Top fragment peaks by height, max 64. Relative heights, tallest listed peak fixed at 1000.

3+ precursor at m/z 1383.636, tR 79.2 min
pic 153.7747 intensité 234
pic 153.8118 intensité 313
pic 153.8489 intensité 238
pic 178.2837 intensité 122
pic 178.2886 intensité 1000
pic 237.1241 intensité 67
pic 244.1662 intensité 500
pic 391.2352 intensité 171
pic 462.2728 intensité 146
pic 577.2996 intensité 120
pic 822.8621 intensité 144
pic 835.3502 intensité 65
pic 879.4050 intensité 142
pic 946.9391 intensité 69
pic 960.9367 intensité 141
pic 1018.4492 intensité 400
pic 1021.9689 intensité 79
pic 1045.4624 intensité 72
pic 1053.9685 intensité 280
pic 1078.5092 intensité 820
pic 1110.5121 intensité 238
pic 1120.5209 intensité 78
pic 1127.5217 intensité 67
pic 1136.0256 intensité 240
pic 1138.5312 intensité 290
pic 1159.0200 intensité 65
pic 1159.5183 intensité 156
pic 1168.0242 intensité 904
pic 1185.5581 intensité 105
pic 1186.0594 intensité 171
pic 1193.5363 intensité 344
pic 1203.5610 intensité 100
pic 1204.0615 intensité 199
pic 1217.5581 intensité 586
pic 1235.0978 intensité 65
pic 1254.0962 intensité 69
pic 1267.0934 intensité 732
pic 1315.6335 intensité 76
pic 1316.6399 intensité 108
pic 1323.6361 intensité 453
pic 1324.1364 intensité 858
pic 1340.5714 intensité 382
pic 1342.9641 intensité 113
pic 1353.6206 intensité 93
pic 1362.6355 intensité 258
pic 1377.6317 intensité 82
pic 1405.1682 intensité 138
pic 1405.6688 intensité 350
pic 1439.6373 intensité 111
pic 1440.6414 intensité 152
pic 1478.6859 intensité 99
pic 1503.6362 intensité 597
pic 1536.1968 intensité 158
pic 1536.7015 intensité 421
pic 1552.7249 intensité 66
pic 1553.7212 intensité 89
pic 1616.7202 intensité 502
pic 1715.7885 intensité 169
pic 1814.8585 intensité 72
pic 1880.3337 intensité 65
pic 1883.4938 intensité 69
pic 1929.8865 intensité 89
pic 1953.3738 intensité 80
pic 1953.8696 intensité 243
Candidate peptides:
- TYLNGDHVTHPDFM[Oxidation]LYDALDVVLYM[Oxidation]DPMC[Carbamidomethyl]LDAFPK	99%
Calculated monoisotopic mass: 4147.8716 Da; Intensity explained: 75%; Bonds covered: 18 of 34; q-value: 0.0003; Source protein: Glutathione S-transferase class-mu 26 kDa isozyme (P08515); Protein positions: 141-175; Species: Schistosoma japonicum; Observed mass: 4147.886 Da; Residues the ladder does not order: T1-H10, P11-M14, P27-L30, P34-K35
Explained peaks: 237.1241: a2; 244.1662: y2; 391.2352: y3; 462.2728: y4; 577.2996: y5; 822.8621: b14++; 879.4050: b15++; 960.9367: b16++; 1018.4492: b17++; 1045.4624: b18-NH3++; 1053.9685: b18++; 1078.5092: y9; 1110.5121: b19++; 1120.5209: b10-H2O; 1138.5312: b10; 1159.0200: b20-H2O++; 1159.5183: b20-NH3++; 1168.0242: b20++; 1193.5363: y10; 1217.5581: b21++; 1267.0934: b22++; 1323.6361: b23++; 1324.1364: b23++ M+1; 1340.5714: y11; 1377.6317: p-H2O+++; 1405.1682: b24++; 1405.6688: b24++ M+1; 1439.6373: y12-CH4SO; 1440.6414: y12-CH4SO M+1; 1478.6859: b25++; 1503.6362: y12; 1536.1968: b26++; 1536.7015: b26++ M+1; 1552.7249: y13-CH4SO; 1553.7212: y13-CH4SO M+1; 1616.7202: y13; 1715.7885: y14; 1814.8585: y15; 1929.8865: y16; 1953.3738: b33++; 1953.8696: b33++ M+1

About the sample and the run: In terms of species, the sample is from Escherichia coli. Sample conditions: fraction: peptide SEC fraction 5. Proteins were subjected to digestion with trypsin. The measurements used Orbitrap Fusion Lumos as the mass spectrometer and HCD for fragmentation.